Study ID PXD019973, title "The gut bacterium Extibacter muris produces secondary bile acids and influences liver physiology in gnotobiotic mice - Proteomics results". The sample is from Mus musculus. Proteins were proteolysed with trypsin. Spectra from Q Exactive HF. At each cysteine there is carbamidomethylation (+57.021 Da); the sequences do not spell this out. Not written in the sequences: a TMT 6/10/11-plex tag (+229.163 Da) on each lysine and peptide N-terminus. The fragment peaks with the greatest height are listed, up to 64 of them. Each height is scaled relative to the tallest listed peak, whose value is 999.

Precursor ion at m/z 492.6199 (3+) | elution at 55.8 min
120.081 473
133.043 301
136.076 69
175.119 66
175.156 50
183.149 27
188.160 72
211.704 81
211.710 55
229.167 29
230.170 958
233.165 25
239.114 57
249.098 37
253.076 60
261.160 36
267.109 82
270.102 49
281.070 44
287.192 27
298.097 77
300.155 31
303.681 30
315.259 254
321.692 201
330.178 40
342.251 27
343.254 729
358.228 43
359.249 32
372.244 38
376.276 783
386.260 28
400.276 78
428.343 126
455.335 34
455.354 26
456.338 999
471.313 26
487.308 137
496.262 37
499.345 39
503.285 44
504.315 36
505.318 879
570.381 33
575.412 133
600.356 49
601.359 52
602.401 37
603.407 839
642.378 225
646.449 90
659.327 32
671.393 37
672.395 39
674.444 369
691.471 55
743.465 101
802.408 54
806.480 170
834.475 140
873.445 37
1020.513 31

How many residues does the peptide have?
Residues: 8.

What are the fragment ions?
y1 +K 376.276
y2 +E 505.318
y3 +H 642.378
y3²⁺ 321.692
y4 +C 802.408
y5 +A 873.445
y6 +F 1020.513
b1 +L 343.254
b2 +I 456.338
b3 +F 603.407
b4 +A 674.444
b5 +C 834.475
y1-NH3 359.249
y2-H2O 487.308
a1 315.259
a2 428.343
a3 575.412
a4 646.449
a5 806.480
int. IF-CO 233.165
int. HE-CO 239.114
int. HE-H2O 249.098
int. IF 261.160
int. HE 267.109
int. CH-CO 270.102
int. CH 298.097
F immonium 120.081
C(cam) immonium 133.043
cleaved tag 230.170

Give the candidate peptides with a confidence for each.
LIFACHEK
Posterior probability: 99%
Other possibilities: nothing close

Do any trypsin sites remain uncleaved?
The peptide contains none.

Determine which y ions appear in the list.
y1, y2, y3, y4, y5 and y6.

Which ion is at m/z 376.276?
What appears at m/z 376.276 is y1, namely the last residue (K), charge 1+.

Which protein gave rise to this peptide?
Protein S100-A9 (S100a9, P31725), residues 87 to 94.